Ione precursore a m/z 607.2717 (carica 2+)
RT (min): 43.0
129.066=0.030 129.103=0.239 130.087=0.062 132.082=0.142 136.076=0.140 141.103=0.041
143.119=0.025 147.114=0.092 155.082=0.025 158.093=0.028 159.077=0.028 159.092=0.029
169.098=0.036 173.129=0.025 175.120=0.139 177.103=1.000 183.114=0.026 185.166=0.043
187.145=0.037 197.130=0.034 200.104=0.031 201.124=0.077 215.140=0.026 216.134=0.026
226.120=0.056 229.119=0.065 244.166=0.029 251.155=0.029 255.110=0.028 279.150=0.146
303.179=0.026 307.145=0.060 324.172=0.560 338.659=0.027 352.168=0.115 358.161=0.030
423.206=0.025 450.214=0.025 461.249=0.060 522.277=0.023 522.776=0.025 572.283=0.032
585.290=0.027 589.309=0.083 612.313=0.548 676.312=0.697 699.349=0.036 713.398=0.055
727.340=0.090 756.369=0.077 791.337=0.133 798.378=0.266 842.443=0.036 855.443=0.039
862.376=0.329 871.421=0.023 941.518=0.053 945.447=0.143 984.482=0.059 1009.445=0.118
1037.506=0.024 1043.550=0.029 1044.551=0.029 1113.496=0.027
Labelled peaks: y1 (175.120), y2 (303.179), y3 (450.214), y5 (676.312), y5++ (338.659), y6 (791.337), y7 (862.376), y8 (1009.445), b2 (352.168), b3 (423.206), y1-NH3 (158.093), y5-CH4SO (612.313), y6-CH4SO (727.340), y7-CH4SO (798.378), y8-CH4SO (945.447), a1 (177.103), a2 (324.172)
Match: [Carbamidomethyl]-FFADPEM[Oxidation]QR (prob. 0.90)
Elemental formula: C53H76N14O17S
Calculated monoisotopic mass: 1212.5234 Da
Cleavages seen: 7 of 8
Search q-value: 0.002

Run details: Proteins were digested with trypsin. Spectra were acquired by HCD fragmentation; the instrument was Orbitrap Fusion.